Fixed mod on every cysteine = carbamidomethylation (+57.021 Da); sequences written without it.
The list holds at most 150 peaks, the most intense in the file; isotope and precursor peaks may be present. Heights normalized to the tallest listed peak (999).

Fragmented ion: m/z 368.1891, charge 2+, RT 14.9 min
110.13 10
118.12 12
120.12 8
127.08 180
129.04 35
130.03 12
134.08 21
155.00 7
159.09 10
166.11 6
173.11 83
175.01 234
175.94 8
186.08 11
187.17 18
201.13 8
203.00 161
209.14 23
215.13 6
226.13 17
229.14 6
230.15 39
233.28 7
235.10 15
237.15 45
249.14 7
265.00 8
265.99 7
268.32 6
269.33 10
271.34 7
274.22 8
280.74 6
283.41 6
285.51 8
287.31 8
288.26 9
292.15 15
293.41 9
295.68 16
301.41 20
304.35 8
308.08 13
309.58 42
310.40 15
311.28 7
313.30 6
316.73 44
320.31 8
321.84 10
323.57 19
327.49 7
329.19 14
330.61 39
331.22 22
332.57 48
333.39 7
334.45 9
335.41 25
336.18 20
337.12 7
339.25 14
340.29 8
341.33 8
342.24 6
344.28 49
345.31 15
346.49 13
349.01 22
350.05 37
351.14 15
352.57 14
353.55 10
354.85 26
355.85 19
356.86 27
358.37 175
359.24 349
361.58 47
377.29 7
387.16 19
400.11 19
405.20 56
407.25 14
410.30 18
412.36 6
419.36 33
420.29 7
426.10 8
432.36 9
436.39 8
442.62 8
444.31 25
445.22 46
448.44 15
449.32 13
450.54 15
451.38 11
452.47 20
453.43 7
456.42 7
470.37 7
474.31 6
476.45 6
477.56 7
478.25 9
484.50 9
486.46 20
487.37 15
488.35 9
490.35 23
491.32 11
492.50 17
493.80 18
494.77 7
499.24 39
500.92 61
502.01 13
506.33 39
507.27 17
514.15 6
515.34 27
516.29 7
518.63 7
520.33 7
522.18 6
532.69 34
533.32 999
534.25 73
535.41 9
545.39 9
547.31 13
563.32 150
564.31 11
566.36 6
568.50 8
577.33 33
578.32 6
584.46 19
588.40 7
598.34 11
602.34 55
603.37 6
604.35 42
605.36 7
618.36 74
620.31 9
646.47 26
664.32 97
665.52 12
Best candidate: AMKIGTD
Match confidence: firm
PTMs: none | Calculated monoisotopic mass: 734.3633 Da | Matched intensity: 44% | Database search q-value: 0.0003 | Source protein: Lactate utilization protein B (lutB, O07021) | Observed mass: 734.364 Da | Specificity: one end was not made by the enzyme
Interpreted peaks:
ion	m/z
y5	533.32
prec-H2O++	359.24
a2	175.01
b2	203.00
y6	664.32
y5 M+1	534.25
y4	405.20
b6	602.34
y5-H2O	515.34
b4	444.31
b3	331.22
y1	134.08
y6 M+1	665.52
y5-H2O M+1	516.29
b6 M+1	603.37

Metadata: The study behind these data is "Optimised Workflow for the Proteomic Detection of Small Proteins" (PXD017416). Organism(s): Bacillus subtilis subsp. subtilis str. 168. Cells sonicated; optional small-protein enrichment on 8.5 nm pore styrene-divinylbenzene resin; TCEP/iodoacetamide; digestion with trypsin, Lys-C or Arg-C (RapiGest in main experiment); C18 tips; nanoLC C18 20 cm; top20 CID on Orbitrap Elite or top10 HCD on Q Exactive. The sample: strain: 168 trp+; material: cells (intracellular proteins); extract: Arg-C digest; method: LTQ Orbitrap Elite, CID. Proteolytic enzyme: trypsin. Acquired with CID fragmentation. Fragment masses are of low resolution, good to about 0.5 m/z.